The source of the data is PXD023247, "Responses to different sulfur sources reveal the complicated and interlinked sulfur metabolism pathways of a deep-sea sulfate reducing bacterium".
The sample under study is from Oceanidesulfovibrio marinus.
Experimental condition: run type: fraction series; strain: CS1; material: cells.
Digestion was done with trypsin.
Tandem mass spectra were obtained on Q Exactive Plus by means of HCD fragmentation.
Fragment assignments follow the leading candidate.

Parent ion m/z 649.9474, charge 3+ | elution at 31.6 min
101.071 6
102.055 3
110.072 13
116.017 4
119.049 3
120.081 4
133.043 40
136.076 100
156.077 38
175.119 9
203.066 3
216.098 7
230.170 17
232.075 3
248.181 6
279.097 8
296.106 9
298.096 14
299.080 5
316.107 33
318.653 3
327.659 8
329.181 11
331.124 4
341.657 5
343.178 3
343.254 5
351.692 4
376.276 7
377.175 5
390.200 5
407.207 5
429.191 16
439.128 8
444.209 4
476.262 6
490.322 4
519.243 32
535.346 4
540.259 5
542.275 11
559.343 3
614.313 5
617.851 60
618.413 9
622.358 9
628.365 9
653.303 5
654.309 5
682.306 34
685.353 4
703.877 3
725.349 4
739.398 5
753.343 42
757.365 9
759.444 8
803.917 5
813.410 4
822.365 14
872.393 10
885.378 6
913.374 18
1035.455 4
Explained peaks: imm Y 136.076 | b4 753.343 | imm C(cam) 133.043 | y1 156.077 | b3 682.306 | y2 316.107 | b2 519.243 | b5 913.374 | intact tag 230.170 | y3 429.191 | y2-H2O 298.096 | imm H 110.072 | SQL internal 329.181 | y4 542.275 | y7 872.393 | y6 757.365 | YD internal 279.097 | C(+57.02)YD internal 439.128 | SQ internal 216.098 | imm Q 101.071 | a5 885.378 | b1 390.200 | a3 654.309 | y5-NH3 653.303 | DSQL internal 444.209 | a4 725.349 | y8 1035.455 | DSQ internal 331.124 | AC(+57.02) internal 232.075 | imm E 102.055 | DS internal 203.066
Peptide matches:
#1 (+229.16)-C(+57.02)EYAC(+57.02)YDSQLLC(+57.02)H | 99%
Modified residues: a TMT 6/10/11-plex tag on the N-terminus, carbamidomethylation on C1, carbamidomethylation on C5 and carbamidomethylation on C12 | Theoretical neutral mass: 1946.8164 Da | Mass error: +2.0 ppm | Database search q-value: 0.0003 | Protein match: Dissimilatory-type sulfite reductase subunit alpha (dsrA, A0A6P1ZMT0) | Residues: 183-195 | Precursor neutral mass: 1946.820 Da | Peptide ends: one end was not made by the enzyme